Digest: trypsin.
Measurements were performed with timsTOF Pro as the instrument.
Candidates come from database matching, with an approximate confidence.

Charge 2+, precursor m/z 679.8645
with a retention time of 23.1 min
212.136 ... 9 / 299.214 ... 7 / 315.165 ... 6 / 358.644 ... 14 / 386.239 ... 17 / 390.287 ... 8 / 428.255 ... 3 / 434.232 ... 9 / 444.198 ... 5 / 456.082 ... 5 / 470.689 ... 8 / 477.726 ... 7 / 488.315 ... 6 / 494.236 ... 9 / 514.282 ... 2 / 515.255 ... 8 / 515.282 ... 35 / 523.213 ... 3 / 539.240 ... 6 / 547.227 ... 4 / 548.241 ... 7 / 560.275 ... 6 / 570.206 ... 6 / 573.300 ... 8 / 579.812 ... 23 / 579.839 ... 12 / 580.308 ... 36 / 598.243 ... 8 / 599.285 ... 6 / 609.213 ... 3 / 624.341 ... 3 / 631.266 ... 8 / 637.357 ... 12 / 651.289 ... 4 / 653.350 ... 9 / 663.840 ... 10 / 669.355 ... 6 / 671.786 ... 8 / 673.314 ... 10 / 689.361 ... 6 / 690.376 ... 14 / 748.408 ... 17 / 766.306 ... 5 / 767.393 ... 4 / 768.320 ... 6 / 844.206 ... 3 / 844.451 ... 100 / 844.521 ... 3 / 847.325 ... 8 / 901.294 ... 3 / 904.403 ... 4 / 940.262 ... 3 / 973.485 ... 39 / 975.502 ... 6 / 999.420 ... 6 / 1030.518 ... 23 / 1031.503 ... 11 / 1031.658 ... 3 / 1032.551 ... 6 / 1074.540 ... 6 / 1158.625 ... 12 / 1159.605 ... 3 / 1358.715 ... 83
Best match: SLKGEPGSDVTIR
Est. probability: 99%
Calculated mass: 1357.7201 Da | Mass error: -4.2 ppm | Backbone bonds with an ion: 6 of 12 | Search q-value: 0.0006 | Observed mass: 1357.714 Da
Labelled peaks:
mz,ion
488.315,y4+
690.376,y6+ +SD
844.451,y8+ +PG
973.485,y9+ +E
1030.518,y10+ +G
1158.625,y11+ +K
579.812,y11++
386.239,b4+
515.282,b5+ +E
669.355,b7+ +PG
1358.715,precursor+
315.165,int KGE